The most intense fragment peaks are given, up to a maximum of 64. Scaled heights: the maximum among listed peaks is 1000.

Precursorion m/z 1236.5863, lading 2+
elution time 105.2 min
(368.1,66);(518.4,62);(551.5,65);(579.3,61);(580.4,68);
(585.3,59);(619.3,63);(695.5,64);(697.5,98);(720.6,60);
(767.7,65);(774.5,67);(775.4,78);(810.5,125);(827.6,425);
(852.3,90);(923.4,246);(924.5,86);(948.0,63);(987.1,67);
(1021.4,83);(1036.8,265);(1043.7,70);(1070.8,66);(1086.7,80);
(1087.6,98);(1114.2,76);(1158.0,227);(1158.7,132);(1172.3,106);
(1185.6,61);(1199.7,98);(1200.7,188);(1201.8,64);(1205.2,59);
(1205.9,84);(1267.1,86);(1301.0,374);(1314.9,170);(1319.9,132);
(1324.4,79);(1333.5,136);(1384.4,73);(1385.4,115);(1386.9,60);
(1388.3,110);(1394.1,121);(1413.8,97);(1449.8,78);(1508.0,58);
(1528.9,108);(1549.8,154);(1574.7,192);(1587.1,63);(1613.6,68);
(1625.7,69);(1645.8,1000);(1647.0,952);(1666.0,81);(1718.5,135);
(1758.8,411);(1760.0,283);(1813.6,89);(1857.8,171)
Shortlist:
- (+43.01)-DAQEKVLPYADYIFGNETEAR [75%]
- DAQEK(+43.01)VLPYADYIFGNETEAR [5%]
- another sequence or form [20%]
Too few site-determining ions to place the modification firmly.
Measured neutral mass: 2471.158 Da
Matched peaks (top candidate): b6-NH3 697.5, b7-NH3 810.5, b7 827.6, y8 923.4, y9 1036.8, b9-NH3 1070.8, b9 1087.6, y20^2 1158.0, y10 1199.7, y11 1314.9, y12 1385.4, b13 1549.8, y14 1645.8, y15 1758.8, y16 1857.8

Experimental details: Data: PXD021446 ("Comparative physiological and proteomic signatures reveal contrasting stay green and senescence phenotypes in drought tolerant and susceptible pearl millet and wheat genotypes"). Species in the dataset: Triticum aestivum and [Pennisetum] glaucum subsp. monodii. The sample: extract: total protein, SDS-PAGE pre-fractionated, in-gel tryptic digest. The sample was digested using trypsin. Tandem mass spectra were obtained on LTQ Orbitrap Elite by means of CID fragmentation. Fragment m/z values are accurate only to about 0.5.